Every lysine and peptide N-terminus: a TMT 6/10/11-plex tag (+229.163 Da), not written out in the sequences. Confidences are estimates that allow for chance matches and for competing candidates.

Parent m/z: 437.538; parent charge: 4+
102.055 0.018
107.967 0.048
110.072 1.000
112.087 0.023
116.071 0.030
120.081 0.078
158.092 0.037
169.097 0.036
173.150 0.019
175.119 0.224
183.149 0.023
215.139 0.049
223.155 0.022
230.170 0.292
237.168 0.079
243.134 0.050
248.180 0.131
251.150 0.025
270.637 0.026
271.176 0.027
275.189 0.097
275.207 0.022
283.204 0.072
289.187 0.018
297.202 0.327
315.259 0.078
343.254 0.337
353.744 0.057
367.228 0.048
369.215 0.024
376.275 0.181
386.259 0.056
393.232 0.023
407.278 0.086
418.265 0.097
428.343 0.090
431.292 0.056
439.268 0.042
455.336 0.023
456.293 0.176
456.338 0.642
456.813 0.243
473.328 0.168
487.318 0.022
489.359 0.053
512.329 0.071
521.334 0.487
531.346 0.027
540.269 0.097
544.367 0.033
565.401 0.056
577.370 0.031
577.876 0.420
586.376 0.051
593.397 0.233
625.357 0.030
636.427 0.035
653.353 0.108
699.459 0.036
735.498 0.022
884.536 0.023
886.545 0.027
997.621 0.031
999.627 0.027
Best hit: LIHLEVKPAIR (99%)
PTMs: only the fixed ones | Bond coverage: 9 of 10 | Protein: mitogen-activated protein kinase kinase (A0A0U1WR14)
Fragment assignments: 110.07 Imm-H, 456.34 b2, 521.33 y7++, 577.88 y8++, 343.25 b1, 297.20 b3++, 230.17 tag ion, 456.81 y6++, 593.40 b3, 175.12 y1, 456.29 y4, 418.27 b5++, 428.34 a2, 407.28 y5++, 315.26 a1, 512.33 y7-H2O++, 353.74 b4++, 565.40 a3, 431.29 b7+++, 586.38 EVK internal, 243.13 LE internal, 215.14 LE-CO internal, 439.27 y4-NH3, 158.09 y1-NH3, 169.10 PA internal, 699.46 LEVK internal, 271.18 y2-NH3, 251.15 IH internal, 112.09 Imm-R-NH3, 223.16 IH-CO internal, 487.32 b9+++, 102.06 Imm-E

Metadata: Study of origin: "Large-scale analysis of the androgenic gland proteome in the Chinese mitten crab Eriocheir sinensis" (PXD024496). Source species: Eriocheir sinensis. Sample conditions: material: androgenic gland. The proteins were cleaved with trypsin. For these measurements the instrument was Q Exactive HF and fragmentation was done by HCD.